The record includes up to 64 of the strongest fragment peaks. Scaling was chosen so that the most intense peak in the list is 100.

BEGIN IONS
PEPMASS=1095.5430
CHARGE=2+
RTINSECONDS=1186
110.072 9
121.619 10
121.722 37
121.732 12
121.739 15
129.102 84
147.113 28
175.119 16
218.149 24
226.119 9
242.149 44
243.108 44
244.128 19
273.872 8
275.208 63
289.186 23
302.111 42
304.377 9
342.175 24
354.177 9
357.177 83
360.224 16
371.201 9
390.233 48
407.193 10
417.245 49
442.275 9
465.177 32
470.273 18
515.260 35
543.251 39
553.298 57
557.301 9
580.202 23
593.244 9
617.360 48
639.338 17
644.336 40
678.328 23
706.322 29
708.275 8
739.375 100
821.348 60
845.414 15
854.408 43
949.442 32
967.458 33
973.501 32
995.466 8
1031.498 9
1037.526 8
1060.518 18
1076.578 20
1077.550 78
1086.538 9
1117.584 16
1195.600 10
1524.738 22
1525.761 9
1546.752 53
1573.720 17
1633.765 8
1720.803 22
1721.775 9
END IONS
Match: KNQVSSPGPAASAPSGDSIGAAAK with a sodium ion in place of a proton (+21.982 Da) (unlocalised)
Conf.: 90%
From protein: Peridinin-chlorophyll a-binding protein (PCP, A0A2U8YM09); Neutral mass: 2189.071 Da
Assignments:
147.113,y1
218.149,y2
289.186,y3
360.224,y4
417.245,y5
617.360,y7
995.466,y11
1546.752,y18
1633.765,y19
1720.803,y20
1031.498,y23++
371.201,b3
470.273,b4
557.301,b5
644.336,b6
1037.526,b11
1195.600,b13
1573.720,b17
129.102,y1-H2O
226.119,b2-NH3
354.177,b3-NH3
442.275,a4
1086.538,parent-H2O++
242.149,IGA internal
342.175,NQV internal

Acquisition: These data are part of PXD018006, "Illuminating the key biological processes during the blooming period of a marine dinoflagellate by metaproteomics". In terms of species, the sample is from Prorocentrum donghaiense. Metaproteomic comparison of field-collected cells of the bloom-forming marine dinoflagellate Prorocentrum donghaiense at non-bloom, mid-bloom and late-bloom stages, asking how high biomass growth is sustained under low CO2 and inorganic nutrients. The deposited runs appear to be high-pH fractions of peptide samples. Protease for the digest: trypsin. The spectra come from Q Exactive HF, and fragmentation was by HCD.